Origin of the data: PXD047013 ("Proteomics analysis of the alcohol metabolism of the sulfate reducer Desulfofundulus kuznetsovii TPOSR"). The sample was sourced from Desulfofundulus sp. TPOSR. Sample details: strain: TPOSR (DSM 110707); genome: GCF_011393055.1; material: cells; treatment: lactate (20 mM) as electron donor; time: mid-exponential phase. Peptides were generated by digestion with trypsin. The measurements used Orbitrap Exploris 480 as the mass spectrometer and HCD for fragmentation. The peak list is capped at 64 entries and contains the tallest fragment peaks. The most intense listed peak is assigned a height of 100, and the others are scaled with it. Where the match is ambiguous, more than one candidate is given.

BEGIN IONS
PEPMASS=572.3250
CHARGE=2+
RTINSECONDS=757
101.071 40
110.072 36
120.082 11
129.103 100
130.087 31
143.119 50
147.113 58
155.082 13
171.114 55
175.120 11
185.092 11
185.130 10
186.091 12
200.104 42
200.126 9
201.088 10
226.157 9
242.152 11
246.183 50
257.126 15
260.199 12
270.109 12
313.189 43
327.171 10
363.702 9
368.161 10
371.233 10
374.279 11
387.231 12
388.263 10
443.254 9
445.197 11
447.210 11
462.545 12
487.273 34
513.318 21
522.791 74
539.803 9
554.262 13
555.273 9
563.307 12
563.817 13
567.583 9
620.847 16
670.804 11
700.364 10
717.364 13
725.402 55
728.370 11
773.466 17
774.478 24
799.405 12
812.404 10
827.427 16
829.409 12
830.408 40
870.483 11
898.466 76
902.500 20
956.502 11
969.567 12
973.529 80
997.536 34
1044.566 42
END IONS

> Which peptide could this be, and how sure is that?
VAAEIREEVK (confidence 0.99)

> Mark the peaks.
129.103 y(1)-H2O
973.529 y(8)
898.466 b(8)
522.791 y(9)++
147.113 y(1)
171.114 b(2)
143.119 a(2)
246.183 y(2)
1044.566 y(9)
487.273 y(8)++
997.536 b(9)
130.087 y(1)-NH3
902.500 y(7)
773.466 y(6)
563.817 parent-NH3++
387.231 y(6)++
956.502 y(8)-NH3
242.152 b(3)
201.088 internal-AE

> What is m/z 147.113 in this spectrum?
The ion observed at m/z 147.113 is y(1). It represents the last residue (K), charge 1+.

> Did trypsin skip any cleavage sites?
missed=1; after R6.

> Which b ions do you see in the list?
b2, b3, b8 and b9.

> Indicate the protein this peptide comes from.
Bifunctional protein FolD (folD, A0A1M6I5N1, Desulfofundulus thermosubterraneus), residues 11 to 20.